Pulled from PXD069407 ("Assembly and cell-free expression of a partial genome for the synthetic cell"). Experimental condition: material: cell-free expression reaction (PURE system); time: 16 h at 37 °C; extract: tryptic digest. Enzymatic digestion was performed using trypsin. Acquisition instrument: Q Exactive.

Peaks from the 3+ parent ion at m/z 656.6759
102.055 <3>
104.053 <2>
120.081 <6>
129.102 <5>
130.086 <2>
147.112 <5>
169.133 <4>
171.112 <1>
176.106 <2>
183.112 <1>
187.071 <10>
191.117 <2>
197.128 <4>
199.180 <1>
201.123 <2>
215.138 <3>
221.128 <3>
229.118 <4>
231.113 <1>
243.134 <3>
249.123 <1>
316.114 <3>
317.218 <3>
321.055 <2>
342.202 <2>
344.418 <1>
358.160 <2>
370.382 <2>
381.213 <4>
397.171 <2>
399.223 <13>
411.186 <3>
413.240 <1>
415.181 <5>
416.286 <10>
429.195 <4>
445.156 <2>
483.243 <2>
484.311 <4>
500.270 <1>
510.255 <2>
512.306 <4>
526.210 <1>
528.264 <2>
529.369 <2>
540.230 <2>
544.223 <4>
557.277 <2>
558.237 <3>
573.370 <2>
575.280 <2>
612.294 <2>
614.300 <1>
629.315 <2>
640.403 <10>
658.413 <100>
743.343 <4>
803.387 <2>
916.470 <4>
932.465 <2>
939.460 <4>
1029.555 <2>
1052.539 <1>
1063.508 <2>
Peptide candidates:
1. RASNQGEPVILDINADAGK (90%)
Formula: C82H138N26O30 | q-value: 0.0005 | Source protein: Septum site-determining protein MinD (minD, P0AEZ5) | Location: 219-237 | Specificity: one end was not made by the enzyme | Residues the ladder does not order: R1-Q5, P8-V9, D12-I13, N14-G18
What each peak is: 102.055 Imm-E, 129.102 y1-H2O, 130.086 y1-NH3, 147.112 y1, 557.277 b5, 575.280 y6, 614.300 b6, 743.343 b7, 803.387 y8, 916.470 y9, 939.460 b9, 1029.555 y10, 1052.539 b10